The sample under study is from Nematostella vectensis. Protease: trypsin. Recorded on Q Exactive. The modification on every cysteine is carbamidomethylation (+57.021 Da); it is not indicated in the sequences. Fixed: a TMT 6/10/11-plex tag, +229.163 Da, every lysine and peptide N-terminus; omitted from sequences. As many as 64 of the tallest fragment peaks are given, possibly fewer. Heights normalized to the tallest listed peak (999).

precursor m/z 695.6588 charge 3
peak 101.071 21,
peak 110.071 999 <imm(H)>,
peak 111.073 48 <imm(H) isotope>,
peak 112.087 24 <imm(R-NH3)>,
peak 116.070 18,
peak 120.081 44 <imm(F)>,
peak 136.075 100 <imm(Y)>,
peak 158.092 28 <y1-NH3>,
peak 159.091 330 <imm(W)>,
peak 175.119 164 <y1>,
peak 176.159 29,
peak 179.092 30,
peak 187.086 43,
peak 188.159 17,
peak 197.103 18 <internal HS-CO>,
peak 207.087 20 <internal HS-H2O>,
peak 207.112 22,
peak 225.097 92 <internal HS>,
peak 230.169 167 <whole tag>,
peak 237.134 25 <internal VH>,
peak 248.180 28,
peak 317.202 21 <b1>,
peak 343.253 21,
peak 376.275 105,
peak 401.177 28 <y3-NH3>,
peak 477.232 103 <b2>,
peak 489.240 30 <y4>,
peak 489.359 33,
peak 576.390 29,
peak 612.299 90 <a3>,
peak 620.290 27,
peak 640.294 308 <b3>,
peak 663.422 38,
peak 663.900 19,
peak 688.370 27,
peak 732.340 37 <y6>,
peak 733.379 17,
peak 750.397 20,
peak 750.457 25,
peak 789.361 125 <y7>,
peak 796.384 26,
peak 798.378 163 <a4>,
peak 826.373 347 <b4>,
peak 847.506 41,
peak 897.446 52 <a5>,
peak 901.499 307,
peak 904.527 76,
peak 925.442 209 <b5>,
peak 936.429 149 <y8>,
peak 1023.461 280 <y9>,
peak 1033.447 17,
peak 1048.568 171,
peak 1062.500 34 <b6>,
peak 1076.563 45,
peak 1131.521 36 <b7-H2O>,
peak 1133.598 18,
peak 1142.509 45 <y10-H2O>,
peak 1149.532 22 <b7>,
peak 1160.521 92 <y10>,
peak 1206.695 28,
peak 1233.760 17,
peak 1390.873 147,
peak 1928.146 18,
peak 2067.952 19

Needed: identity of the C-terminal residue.
Arginine [R].

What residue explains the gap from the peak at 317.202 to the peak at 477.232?
The residue matching the gap of 160.030 is cysteine (C) with carbamidomethylation, residue mass 160.031.

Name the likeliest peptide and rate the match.
1) SCYWVHSFGGWANER 0.99

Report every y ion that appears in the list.
y1, y4, y6, y7, y8, y9 and y10.

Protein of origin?
Heme-binding protein 1 (NEMVEDRAFT_v1g114661, A7SDW1), residues 107 to 121.

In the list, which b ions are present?
b1, b2, b3, b4, b5, b6 and b7.